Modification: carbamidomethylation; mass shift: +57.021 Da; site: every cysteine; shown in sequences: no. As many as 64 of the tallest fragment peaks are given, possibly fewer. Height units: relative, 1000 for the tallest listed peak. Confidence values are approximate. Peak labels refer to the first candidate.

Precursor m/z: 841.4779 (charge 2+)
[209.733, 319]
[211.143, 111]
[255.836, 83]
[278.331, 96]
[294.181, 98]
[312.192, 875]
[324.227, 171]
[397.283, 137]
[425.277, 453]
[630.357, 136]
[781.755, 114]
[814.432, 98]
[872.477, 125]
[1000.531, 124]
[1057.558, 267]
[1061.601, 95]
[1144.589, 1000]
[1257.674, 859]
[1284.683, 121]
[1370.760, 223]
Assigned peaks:
  211.14 internal PL
  294.18 b3-H2O
  312.19 b3
  324.23 internal PLI
  425.28 b4
  630.36 y5
  872.48 y7
  1000.53 y8
  1057.56 y9
  1144.59 y10
  1257.67 y11
  1370.76 y12
Putative peptide: TPLIISGQIERPTEK
Confidence: high
Close rivals: none close
Mods: none | Calculated mass: 1680.9410 Da | Precursor mass error: +0.1 ppm | Share of listed intensity explained: 81% | Bonds covered: 7 of 14 | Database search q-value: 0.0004

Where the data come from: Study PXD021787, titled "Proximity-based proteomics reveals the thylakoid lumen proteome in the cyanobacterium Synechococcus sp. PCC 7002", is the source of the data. Organisms in this study: Synechococcus sp. and Picosynechococcus sp. PCC 7002. The protein sample was treated with trypsin for digestion. Analysis was carried out on Q Exactive HF-X. Charge deconvolution was applied to those fragments whose charge was readable.